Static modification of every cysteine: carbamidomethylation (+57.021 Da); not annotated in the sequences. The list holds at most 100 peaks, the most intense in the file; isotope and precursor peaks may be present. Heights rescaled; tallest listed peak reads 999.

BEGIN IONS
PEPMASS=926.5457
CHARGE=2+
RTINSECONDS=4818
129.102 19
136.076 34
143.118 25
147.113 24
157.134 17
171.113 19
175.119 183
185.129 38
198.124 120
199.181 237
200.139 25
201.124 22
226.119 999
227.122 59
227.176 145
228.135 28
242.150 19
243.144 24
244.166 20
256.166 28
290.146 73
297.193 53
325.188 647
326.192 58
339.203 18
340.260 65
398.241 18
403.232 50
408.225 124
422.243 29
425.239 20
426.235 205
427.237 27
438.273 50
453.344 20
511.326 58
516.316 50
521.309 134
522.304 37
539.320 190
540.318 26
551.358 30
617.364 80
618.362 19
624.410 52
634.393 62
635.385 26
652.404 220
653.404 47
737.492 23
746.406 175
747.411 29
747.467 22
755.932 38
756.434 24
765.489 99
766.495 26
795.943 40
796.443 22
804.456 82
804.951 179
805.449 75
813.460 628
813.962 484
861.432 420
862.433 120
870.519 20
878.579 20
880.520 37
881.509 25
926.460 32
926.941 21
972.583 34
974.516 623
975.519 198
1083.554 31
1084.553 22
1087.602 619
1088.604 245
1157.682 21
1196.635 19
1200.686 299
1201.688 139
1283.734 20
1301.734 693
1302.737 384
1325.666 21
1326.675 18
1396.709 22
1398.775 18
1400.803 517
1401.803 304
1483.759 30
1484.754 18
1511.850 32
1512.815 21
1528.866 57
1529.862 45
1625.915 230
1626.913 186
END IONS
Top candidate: LIPQVTLLLDETLIDR
Est. probability: 0.99
Other candidates: n/a
Modified residues: none | Monoisotopic mass: 1851.0717 Da | Error: +2.8 ppm | Cleavages seen: 14 of 15 | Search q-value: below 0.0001 | From protein: Chromosome partition protein MukB (mukB, Q7N6B7) | Position in protein: 879-894 | Observed mass: 1851.077 Da
Annotation:
mz,ion
226.119,int PQ
1301.734,y11
325.188,int PQV
813.460,y14²⁺
974.516,y8
1087.602,y9
1400.803,y12
813.962,y14²⁺ 13C
861.432,y7
1302.737,y11 13C
1401.803,y12 13C
1200.686,y10
1088.604,y9 13C
199.181,a2
1625.915,y14
652.404,b6
426.235,int PQVT
975.519,y8 13C
539.320,int PQVTL
1626.913,y14 13C
175.119,y1
804.951,y14-NH3²⁺
746.406,y6
227.176,b2
1201.688,y10 13C
198.124,int PQ-CO
862.433,y7 13C
765.489,b7
804.456,y14-H2O²⁺
617.364,y5
805.449,y14-NH3²⁺ 13C
290.146,y2
340.260,int LLL
634.393,b6-H2O
227.122,int PQ 13C
326.192,int PQV 13C
1528.866,y13
624.410,a6
403.232,y3
516.316,y4
438.273,int IPQV
653.404,b6 13C
1529.862,y13 13C
755.932,y13-H2O²⁺
551.358,b5
747.411,y6 13C
228.135,int QV
427.237,int PQVT 13C
540.318,int PQVTL 13C
766.495,b7 13C
200.139,int QV-CO
756.434,y13-H2O²⁺ 13C
737.492,a7
201.124,int VT
1283.734,y11-H2O
878.579,b8
618.362,y5 13C
339.203,int IPQ

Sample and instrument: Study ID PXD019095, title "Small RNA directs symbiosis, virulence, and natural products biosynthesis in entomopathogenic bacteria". Species of origin: Photorhabdus laumondii. Protease for the digest: trypsin. The peptides were measured on Q Exactive.